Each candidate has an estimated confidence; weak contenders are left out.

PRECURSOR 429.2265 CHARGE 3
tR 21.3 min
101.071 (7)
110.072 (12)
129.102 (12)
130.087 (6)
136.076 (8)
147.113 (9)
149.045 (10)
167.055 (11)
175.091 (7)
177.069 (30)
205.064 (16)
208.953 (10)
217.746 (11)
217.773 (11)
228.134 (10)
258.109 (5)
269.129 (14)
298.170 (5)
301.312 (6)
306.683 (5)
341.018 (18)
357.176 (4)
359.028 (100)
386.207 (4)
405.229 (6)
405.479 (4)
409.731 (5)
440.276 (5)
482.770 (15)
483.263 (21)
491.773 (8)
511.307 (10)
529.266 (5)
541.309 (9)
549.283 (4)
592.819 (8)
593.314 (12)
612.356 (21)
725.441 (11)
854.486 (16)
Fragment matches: y1 (147.113), y3 (440.276), y4 (511.307), y5 (612.356), y5^2+ (306.683), y6 (725.441), y7 (854.486), y8^2+ (491.773), y9^2+ (541.309), y10^2+ (592.819), b2 (205.064), y1-H2O (129.102), y1-NH3 (130.087), y5-NH3^2+ (298.170), y8-H2O^2+ (482.770), y8-NH3^2+ (483.263), a2 (177.069), internal VQ (228.134), internal QE (258.109), internal VQE (357.176), immonium Q (101.071), immonium H (110.072)
What it could be:
#1 TCVQEITAHRK (very high)
PTMs: none
Formula: C53H92N18O17S
Monoisotopic mass: 1284.6609 Da
Mass error: -2.5 ppm
Share of listed intensity explained: 50%
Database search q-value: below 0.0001
Order taken from the database: H9-R10

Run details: Source organism: Mus musculus. Sample details: strain: C57BL/10J; extract: SDS lysate, MED FASP LysC and trypsin digest. Protease used: trypsin. Fragmentation was carried out by HCD, with Q Exactive HF as the instrument.